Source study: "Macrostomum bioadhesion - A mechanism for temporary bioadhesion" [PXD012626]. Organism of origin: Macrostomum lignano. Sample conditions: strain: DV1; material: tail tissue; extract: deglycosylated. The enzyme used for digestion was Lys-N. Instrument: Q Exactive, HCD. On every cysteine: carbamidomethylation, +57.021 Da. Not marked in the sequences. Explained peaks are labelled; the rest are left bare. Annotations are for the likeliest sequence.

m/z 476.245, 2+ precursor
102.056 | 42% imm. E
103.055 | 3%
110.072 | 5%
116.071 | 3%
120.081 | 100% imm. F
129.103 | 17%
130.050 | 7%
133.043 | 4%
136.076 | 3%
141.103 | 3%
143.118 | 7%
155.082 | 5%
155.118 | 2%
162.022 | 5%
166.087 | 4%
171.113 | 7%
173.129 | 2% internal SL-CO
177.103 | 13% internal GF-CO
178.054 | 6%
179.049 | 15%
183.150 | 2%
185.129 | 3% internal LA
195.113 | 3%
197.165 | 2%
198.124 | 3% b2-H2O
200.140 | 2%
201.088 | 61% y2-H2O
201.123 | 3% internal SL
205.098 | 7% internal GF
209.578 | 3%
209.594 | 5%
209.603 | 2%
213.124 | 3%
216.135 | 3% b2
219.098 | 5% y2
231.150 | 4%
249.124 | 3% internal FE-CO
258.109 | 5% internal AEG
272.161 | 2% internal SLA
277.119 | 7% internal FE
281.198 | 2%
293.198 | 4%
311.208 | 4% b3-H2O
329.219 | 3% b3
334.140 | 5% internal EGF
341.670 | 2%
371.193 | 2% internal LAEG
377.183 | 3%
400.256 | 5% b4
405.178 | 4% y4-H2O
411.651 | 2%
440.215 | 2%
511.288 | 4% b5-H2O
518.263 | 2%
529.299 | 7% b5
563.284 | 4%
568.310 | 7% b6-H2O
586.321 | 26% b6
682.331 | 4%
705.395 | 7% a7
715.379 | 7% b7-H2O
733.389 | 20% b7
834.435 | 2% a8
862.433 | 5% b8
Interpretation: KSLAEGFEA - very strong
Modified residues: none
Chemical formula: C42H66N10O15
Calculated monoisotopic mass: 950.4709 Da
Explained intensity: 71%
Bond coverage: 7 of 8
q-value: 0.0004